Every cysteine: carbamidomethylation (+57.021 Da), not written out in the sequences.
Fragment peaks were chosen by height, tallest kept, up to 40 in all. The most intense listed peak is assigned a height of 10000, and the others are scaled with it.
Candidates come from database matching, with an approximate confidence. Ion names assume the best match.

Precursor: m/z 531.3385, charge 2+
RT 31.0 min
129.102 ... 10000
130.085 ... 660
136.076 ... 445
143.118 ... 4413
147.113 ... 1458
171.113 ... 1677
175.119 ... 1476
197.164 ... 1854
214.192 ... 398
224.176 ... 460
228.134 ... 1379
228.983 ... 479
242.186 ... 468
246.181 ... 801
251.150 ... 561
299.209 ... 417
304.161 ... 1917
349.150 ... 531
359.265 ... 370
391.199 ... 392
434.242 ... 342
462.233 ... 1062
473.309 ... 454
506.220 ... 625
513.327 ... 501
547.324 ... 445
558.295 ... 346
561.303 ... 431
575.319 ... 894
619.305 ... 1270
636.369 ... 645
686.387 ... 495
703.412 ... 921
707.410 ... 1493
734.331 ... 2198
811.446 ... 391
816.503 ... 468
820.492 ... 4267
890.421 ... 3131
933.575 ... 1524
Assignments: y1-18 = 129.10, y1-17 = 130.09, immonium Y = 136.08, y1 = 147.11, a2 = 214.19, b2-18 = 224.18, b2 = 242.19, y2 = 246.18, internal-AYN = 349.15, y3 = 359.27, internal-YNI = 391.20, internal-LAYN = 462.23, y4 = 473.31, y5 = 636.37, b6-17 = 686.39, b6 = 703.41, y6 = 707.41, b7 = 816.50, y7 = 820.49, y8 = 933.58
Call: KILAYNIVK, 99%
Elemental formula: C51H88N12O12; Mass error: -1.9 ppm; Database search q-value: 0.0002; Observed mass: 1060.662 Da; Stretches of unproven order: none
Probable second peptide in the scan: AVGVDLSDER [z=2] - b2 = 171.11, y1 = 175.12, b3 = 228.13, y2 = 304.16, y4 = 506.22, y5 = 619.31, y6 = 734.33, y8 = 890.42

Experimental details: Sample details: organism: Metallosphaera javensis and Candidatus Micrarchaeota ARM-1; material: whole cells; treatment: co-culture with symbiont ARM-1. The proteins were cleaved with trypsin. How were the spectra acquired? On Orbitrap Exploris 480, using HCD.